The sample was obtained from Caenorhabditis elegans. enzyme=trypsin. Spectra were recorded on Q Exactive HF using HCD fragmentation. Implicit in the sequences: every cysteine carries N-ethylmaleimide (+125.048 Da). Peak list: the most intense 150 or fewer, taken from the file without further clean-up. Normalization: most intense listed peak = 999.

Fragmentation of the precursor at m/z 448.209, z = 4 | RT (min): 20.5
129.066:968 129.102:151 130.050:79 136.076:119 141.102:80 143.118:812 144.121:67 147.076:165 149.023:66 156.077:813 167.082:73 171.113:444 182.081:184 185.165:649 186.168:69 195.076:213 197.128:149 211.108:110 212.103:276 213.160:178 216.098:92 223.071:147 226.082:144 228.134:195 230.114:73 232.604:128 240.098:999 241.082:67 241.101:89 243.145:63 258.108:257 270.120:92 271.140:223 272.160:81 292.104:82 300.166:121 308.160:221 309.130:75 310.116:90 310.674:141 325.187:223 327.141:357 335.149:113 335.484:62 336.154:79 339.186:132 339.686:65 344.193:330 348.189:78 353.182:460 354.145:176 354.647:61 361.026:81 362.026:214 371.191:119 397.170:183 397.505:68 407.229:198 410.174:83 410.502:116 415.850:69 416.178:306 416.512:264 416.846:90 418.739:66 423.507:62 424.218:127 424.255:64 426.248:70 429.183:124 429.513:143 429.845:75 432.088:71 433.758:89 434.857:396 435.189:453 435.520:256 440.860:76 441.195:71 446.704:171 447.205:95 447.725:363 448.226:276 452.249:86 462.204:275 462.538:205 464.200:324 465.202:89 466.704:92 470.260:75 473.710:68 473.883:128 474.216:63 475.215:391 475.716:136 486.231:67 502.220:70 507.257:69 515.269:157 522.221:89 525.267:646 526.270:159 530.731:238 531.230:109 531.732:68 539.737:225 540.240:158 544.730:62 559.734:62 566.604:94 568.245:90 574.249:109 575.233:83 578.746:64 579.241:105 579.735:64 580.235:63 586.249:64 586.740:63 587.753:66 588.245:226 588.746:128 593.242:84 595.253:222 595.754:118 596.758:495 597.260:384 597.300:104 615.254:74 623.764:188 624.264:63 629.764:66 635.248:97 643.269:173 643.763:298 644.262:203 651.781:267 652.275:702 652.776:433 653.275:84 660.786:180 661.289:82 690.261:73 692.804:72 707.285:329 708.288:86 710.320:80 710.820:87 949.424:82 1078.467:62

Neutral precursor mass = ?
The expression (m/z − 1.00728) × 4 evaluates to 1788.807 Da.

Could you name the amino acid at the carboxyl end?
The residue is histidine (H).

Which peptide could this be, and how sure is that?
EQLVQNEK(+114.04)NEHGNH (prob. 99%)

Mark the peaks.
ion	m/z
y(1)	156.08
a(2)	230.11
y(4)^2+	232.60
b(2)-18	240.10
b(2)-17	241.08
b(2)-18 isotope	241.10
b(2)	258.11
y(2)	270.12
y(3)-18	309.13
y(3)-17	310.12
y(3)	327.14
b(3)-18	353.18
y(6)^2+	354.15
y(6)^2+ isotope	354.65
b(3)	371.19
y(10)^3+	440.86
y(10)^3+ isotope	441.20
b(4)-18	452.25
y(4)	464.20
y(4) isotope	465.20
y(7)-17^2+	466.70
b(4)	470.26
y(11)^3+	473.88
y(11)^3+ isotope	474.22
y(7)^2+	475.22
y(7)^2+ isotope	475.72
int NEK(+114.04)	486.23
y(8)-18^2+	530.73
y(8)-18^2+ isotope	531.23
y(8)-18^2+ 2nd isotope	531.73
y(8)^2+	539.74
y(8)^2+ isotope	540.24
y(5)-18	575.23
y(9)-18^2+	587.75
y(9)-17^2+	588.25
y(9)-17^2+ isotope	588.75
y(5)	593.24
y(9)^2+	596.76
y(9)^2+ isotope	597.26
y(10)-18^2+	651.78
y(10)-17^2+	652.28
y(10)-17^2+ isotope	652.78
y(10)-17^2+ 2nd isotope	653.28
y(10)^2+	660.79
y(10)^2+ isotope	661.29
y(6)-17	690.26
y(6)	707.29
y(6) isotope	708.29
y(11)^2+	710.32
y(11)^2+ isotope	710.82
y(7)	949.42
y(8)	1078.47

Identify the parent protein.
Uncharacterized protein (CELE_W05B5.1, F5GUH2), residues 173 to 186.

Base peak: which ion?
The ion observed at m/z 240.098 is b(2)-18. It represents the first 2 residues (EQ), charge 1+ after loss of water.